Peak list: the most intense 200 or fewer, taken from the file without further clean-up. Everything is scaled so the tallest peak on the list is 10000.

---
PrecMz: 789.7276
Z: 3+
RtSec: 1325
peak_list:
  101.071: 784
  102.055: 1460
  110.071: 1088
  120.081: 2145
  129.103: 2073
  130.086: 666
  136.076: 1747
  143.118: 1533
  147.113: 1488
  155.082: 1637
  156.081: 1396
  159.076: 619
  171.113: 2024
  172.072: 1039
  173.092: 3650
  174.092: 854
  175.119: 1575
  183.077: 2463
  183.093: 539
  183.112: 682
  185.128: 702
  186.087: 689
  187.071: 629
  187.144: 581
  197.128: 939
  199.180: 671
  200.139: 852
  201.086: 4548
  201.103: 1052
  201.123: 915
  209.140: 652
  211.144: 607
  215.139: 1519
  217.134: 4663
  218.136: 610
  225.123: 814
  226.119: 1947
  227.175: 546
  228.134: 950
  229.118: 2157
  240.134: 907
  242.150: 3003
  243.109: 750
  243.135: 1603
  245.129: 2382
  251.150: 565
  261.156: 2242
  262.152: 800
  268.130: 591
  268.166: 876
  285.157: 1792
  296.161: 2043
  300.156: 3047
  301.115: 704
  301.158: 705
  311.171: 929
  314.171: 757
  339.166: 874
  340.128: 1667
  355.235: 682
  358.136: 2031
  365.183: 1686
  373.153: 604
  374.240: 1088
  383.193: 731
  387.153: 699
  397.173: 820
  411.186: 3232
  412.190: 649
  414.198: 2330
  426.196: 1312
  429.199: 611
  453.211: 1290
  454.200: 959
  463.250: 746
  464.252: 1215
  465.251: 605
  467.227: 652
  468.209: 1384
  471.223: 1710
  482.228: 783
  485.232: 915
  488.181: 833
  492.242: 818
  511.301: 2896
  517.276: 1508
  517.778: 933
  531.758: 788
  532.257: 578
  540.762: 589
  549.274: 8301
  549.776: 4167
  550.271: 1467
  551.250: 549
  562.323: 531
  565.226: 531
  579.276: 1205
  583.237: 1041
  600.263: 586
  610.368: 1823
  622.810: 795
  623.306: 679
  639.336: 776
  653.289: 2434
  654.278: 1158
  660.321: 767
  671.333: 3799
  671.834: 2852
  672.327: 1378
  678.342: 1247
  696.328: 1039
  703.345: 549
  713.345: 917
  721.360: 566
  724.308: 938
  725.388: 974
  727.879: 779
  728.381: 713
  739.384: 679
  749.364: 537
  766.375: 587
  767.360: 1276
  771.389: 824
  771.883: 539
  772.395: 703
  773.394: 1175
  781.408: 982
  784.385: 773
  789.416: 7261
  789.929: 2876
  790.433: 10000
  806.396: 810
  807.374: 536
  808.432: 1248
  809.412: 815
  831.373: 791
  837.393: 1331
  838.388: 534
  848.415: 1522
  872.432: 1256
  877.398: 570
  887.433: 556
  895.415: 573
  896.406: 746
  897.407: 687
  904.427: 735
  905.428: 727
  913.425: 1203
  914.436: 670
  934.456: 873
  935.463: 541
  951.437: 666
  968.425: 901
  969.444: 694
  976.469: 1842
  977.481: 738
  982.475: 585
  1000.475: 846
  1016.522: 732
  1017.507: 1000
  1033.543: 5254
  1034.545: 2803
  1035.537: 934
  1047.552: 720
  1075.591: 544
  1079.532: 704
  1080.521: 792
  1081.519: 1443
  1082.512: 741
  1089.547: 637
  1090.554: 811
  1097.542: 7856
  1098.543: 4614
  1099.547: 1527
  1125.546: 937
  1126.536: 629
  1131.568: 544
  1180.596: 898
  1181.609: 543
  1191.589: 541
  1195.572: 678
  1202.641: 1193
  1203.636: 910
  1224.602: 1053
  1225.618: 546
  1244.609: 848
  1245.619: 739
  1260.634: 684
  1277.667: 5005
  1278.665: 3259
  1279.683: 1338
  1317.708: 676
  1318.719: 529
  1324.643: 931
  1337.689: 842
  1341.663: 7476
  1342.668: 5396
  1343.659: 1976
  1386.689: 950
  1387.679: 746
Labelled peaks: 147.113 -> y1 +K | 261.156 -> y2 +N | 374.240 -> y3 +L | 511.301 -> y4 +H | 610.368 -> y5 +V | 725.388 -> y6 +D | 872.432 -> y7 +M[+15.9949] | 1000.475 -> y8 +Q | 1097.542 -> y9 +P | 549.274 -> y9++ | 1244.609 -> y10 +F | 622.810 -> y10++ | 1341.663 -> y11 +P | 671.333 -> y11++ | 727.879 -> y12++ +I | 201.086 -> b2 +EA | 314.171 -> b3 +L | 429.199 -> b4 +D | 784.385 -> b8 | 913.425 -> b9 +E | 129.103 -> y1-H2O | 130.086 -> y1-NH3 | 808.432 -> y7-CH4SO | 982.475 -> y8-H2O | 492.242 -> y8-NH3++ | 1033.543 -> y9-CH4SO | 1079.532 -> y9-H2O | 1080.521 -> y9-NH3 | 517.276 -> y9-CH4SO++ | 540.762 -> y9-NH3++ | 1277.667 -> y11-CH4SO | 1324.643 -> y11-NH3 | 639.336 -> y11-CH4SO++ | 183.077 -> b2-H2O | 296.161 -> b3-H2O | 411.186 -> b4-H2O | 482.228 -> b5-H2O | 653.289 -> b7-H2O | 654.278 -> b7-NH3 | 766.375 -> b8-H2O | 767.360 -> b8-NH3 | 895.415 -> b9-H2O | 896.406 -> b9-NH3 | 102.055 -> a1 | 173.092 -> a2 | 143.118 -> int(GI-CO) | 159.076 -> int(DA-CO) | 171.113 -> int(GI) | 172.072 -> int(NG) | 185.128 -> int(AL) | 186.087 -> int(AN) | 187.071 -> int(DA) | 200.139 -> int(LN-CO) | 201.123 -> int(LD-CO) | 211.144 -> int(IP) | 215.139 -> int(IE-CO) | 217.134 -> int(PF-CO) | 225.123 -> int(IE-H2O) | 226.119 -> int(PQ) | 228.134 -> int(LN) | 229.118 -> int(LD) | 243.109 -> int(ANG) | 243.135 -> int(IE) | 245.129 -> int(PF) | 251.150 -> int(HL) | 285.157 -> int(NGI) | 300.156 -> int(ALD) | 301.115 -> int(DAN) | 358.136 -> int(DANG) | 373.153 -> int(PQM[+15.9949]) | 414.198 -> int(LDAN) | 488.181 -> int(PQM[+15.9949]D) | 724.308 -> int(PQM[+15.9949]DVH) | 101.071 -> immonium Q | 110.071 -> immonium H | 120.081 -> immonium F | 218.136 -> int(PF-CO) isotope | 301.158 -> int(ALD) isotope | 412.190 -> b4-H2O isotope | 517.778 -> y9-CH4SO++ isotope | 549.776 -> y9++ isotope | 623.306 -> y10++ isotope | 671.834 -> y11++ isotope | 728.381 -> y12++ isotope | 897.407 -> b9-NH3 isotope | 914.436 -> b9 isotope | 1034.545 -> y9-CH4SO isotope | 1098.543 -> y9 isotope | 1099.547 -> y9 2nd isotope | 1245.619 -> y10 isotope | 1278.665 -> y11-CH4SO isotope | 1342.668 -> y11 isotope
Best candidate: EALDANGIEIPFPQM[+15.9949]DVHLNK
ID confidence: 99%
Could also be: nothing close
Modified residues: oxidation on M15
Chemical formula: C104H163N27O34S
Monoisotopic mass: 2366.1576 Da
Matched intensity: 59%
Backbone bonds with an ion: 16 of 20
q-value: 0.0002
Organism: Vibrio cholerae
Measured neutral mass: 2366.161 Da

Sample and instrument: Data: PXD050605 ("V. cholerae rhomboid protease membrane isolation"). The origin of the sample is Vibrio cholerae O1 biovar El Tor str. N16961. The sample: strain: N16961; material: membrane fraction; fraction: gel band 10. enzyme=trypsin. Instrument for these spectra: Orbitrap Fusion Lumos.